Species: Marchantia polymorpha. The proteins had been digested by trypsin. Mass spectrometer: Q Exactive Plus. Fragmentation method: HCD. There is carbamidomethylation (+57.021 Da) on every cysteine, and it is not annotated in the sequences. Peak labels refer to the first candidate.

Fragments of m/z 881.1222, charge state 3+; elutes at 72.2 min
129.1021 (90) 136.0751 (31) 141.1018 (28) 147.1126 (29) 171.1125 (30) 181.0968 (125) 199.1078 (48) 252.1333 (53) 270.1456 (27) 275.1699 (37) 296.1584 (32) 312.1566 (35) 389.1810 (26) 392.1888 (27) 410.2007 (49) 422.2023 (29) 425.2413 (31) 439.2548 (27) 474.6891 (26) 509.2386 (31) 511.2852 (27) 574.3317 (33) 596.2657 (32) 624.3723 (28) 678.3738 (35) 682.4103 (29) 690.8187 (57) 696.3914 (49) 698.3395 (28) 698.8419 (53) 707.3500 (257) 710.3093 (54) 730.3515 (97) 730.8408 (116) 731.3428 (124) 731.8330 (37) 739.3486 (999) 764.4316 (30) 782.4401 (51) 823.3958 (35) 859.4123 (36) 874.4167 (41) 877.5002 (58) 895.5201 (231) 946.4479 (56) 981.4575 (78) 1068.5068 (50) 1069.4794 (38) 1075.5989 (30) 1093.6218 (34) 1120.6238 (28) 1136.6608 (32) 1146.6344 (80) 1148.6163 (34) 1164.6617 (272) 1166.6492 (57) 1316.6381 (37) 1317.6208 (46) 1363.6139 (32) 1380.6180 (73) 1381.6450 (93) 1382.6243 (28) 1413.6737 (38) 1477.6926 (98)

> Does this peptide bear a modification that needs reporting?
Yes, the peptide carries oxidation on M24.

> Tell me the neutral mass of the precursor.
In daltons, 2640.345, from (m/z − 1.00728) × 3.

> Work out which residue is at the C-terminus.
That is lysine (K).

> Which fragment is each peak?
y(1)-H2O = 129.10, y(1) = 147.11, internal-IG = 171.11, internal-PT-H2O = 181.10, internal-PT = 199.11, internal-PTA-H2O = 252.13, internal-PTA = 270.15, y(2) = 275.17, internal-PPT = 296.16, internal-PVD = 312.16, internal-PPTN = 410.20, y(3) = 422.20, internal-PVDI = 425.24, b(9)-H2O^2 = 439.25, y(4) = 509.24, b(5) = 511.29, y(5) = 596.27, b(6) = 624.37, y(13)^2 = 690.82, y(14)-CH4SO^2 = 707.35, y(6) = 710.31, y(14)-H2O^2 = 730.35, y(14)-NH3^2 = 730.84, y(14)-NH3^2+i = 731.34, y(14)^2 = 739.35, b(8)-H2O = 764.43, b(8) = 782.44, y(7) = 823.40, b(9)-H2O = 877.50, b(9) = 895.52, y(9) = 981.46, y(10) = 1068.51, b(11)-H2O = 1075.60, b(11) = 1093.62, a(12) = 1136.66, b(12)-H2O = 1146.63, b(12) = 1164.66, y(13)-CH4SO = 1316.64, y(13)-NH3 = 1363.61, y(13) = 1380.62, y(14) = 1477.69

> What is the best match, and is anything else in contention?
KAPVDIGTLPTAPPTNSGTLNSSM(ox)QK
How sure: confident, 99%

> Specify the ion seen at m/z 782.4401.
mz=782.4401; ion=b(8); description=the first 8 residues (KAPVDIGT), charge 1+